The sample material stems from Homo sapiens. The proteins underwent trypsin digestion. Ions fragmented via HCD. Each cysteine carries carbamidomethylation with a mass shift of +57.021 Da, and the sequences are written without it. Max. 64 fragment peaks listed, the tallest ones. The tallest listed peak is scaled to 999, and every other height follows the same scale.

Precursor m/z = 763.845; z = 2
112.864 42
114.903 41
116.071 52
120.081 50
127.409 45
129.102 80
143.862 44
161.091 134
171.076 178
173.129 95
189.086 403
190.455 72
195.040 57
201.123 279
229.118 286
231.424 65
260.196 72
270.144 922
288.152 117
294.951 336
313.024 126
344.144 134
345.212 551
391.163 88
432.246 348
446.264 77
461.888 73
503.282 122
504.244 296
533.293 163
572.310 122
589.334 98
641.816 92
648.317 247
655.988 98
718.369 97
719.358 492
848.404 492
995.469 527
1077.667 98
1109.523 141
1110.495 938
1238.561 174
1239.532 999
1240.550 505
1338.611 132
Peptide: STVEDFEAN(deam)TSPTK
Match confidence: firm, 99%
Calculated mass: 1525.6784 Da
Intensity explained: 71%
Cleavages seen: 10 of 13
Species: Homo sapiens
Marked peaks:
* 120.08 = Imm-F
* 129.10 = y1-H2O
* 161.09 = a2
* 171.08 = b2-H2O
* 173.13 = int. TV-CO
* 189.09 = b2
* 201.12 = int. TV
* 229.12 = int. VE
* 270.14 = b3-H2O
* 288.15 = b3
* 344.14 = int. VED
* 345.21 = y3
* 432.25 = y4
* 533.29 = y5
* 648.32 = y6
* 719.36 = y7
* 848.40 = y8
* 995.47 = y9
* 1110.50 = y10
* 1239.53 = y11
* 1338.61 = y12